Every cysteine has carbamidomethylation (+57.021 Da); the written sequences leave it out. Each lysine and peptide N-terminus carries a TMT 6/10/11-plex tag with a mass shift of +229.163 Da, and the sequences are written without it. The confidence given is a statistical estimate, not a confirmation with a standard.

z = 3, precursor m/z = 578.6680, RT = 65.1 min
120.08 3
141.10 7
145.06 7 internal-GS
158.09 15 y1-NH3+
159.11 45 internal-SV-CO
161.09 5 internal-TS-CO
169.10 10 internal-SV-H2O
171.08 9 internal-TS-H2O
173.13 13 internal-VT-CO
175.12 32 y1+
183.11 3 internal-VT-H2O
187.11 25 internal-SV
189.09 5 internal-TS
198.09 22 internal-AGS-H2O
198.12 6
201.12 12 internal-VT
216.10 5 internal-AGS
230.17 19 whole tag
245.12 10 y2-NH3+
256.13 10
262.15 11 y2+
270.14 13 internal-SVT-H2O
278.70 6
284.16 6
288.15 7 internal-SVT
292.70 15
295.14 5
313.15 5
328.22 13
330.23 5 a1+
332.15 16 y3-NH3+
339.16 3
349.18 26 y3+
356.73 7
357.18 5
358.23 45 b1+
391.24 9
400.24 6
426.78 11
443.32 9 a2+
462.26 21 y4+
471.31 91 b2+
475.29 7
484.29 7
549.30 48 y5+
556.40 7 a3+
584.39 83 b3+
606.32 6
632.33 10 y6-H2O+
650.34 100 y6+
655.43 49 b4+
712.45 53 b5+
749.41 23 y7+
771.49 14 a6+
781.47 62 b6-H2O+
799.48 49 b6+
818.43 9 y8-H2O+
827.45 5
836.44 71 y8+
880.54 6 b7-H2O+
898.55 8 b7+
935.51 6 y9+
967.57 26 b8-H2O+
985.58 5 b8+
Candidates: {"QLLAGSVSVTSLSSR": "99%"}
Modified residues: only the fixed ones | Chemical formula: C71[13C]4H133N20[15N]O25 | Theoretical neutral mass: 1732.9886 Da | Precursor neutral mass: 1732.982 Da | Residues whose order the peaks leave open: none

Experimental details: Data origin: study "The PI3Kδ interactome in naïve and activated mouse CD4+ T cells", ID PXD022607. The sample material stems from Mus musculus. Sample conditions: material: CD4+ T cell blasts; extract: streptavidin affinity purification; mixed: p110δ-AviTag vs control pull-down, unstimulated vs TCR-stimulated. The peptides come from proteins digested with trypsin. Peptides were fragmented with HCD and the spectra were recorded on Q Exactive Plus.